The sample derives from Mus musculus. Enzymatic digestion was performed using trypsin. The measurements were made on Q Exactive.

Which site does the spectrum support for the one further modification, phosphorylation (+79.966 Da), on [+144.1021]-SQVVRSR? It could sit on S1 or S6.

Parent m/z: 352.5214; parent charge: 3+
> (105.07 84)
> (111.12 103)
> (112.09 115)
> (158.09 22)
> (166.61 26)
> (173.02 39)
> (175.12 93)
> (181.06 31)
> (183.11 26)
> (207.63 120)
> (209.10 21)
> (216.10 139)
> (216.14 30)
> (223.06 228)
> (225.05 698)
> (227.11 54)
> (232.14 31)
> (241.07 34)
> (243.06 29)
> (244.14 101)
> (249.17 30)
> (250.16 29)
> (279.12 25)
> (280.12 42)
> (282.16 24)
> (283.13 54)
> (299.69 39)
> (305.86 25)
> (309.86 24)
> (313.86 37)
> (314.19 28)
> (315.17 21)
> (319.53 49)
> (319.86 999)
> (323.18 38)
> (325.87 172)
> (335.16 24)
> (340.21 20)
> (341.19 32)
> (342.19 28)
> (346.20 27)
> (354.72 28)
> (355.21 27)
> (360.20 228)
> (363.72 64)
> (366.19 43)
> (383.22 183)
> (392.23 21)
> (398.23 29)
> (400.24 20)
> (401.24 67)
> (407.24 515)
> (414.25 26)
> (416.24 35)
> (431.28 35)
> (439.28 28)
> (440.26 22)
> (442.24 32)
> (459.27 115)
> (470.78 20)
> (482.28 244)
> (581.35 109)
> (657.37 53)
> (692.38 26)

The modification is assigned to S6: [+144.1021]-SQVVRS[+79.9663]R. Ion evidence (b1 at 232.14, b2 at 360.20 and b3 at 459.27) fits S6, not S1.

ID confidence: secure
Fragment annotation: 175.12 (y1) | 232.14 (b1) | 360.20 (b2) | 459.27 (b3) | 158.09 (y1-NH3) | 244.14 (y2-H3PO4) | 400.24 (y3-H3PO4) | 250.16 (y4-H3PO4^2+) | 299.69 (y5-H3PO4^2+) | 363.72 (y6-H3PO4^2+) | 342.19 (b2-H2O) | 442.24 (b3-NH3) | 392.23 (b6-H3PO4^2+) | 431.28 (a3) | 319.86 (parent-H3PO4^3+) | 112.09 (imm R-NH3)